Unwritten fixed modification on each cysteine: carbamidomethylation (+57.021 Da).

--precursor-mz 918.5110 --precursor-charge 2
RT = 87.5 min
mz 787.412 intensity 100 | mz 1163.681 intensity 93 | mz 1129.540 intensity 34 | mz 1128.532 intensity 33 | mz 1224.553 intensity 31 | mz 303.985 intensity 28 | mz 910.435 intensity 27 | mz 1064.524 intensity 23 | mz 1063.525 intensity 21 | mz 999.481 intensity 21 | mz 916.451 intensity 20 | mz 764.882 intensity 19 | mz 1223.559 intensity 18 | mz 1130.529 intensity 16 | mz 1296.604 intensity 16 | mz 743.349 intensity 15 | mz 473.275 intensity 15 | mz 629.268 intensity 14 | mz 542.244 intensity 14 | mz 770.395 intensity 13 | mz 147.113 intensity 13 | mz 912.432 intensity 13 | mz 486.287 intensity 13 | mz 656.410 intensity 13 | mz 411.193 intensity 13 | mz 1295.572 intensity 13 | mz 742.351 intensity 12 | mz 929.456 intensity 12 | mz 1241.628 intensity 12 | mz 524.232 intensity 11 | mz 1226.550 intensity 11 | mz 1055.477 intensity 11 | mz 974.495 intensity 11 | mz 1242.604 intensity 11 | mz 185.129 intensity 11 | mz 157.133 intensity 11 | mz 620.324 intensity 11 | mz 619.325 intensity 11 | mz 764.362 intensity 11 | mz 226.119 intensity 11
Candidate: EESLTLPAVNPLVTPQK - good
Mods: none; Calculated mass: 1835.0040 Da; Matched intensity: 18%; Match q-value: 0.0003; Source protein: Dedicator of cytokinesis 9 (DOCK9, A0AAA9RS28); Residues: 1198-1214; Protein's organism: Bos taurus; Neutral mass: 1835.007 Da
Fragment annotation:
* 147.11 = y1 +K
* 473.28 = y4 +TPQ
* 1163.68 = y11
* 770.40 = b7
* 542.24 = b5-H2O
Likely also present: AYHEQLSVAEITNACFEPANQMVK, charge 3, m/z 917.44; its peaks: y5 619.33, b5 629.27, b6 742.35, y7 787.41, y8 916.45, y9 1063.53, b10 1128.53, y10 1223.56

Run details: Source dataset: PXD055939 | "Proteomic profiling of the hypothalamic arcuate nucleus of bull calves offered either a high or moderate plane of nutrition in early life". The analysed material came from Bos taurus. Conditions of this sample: material: hypothalamic arcuate nucleus. Digestion protease: trypsin. Mass spectrometer: Q Exactive HF. Fragmentation method: HCD.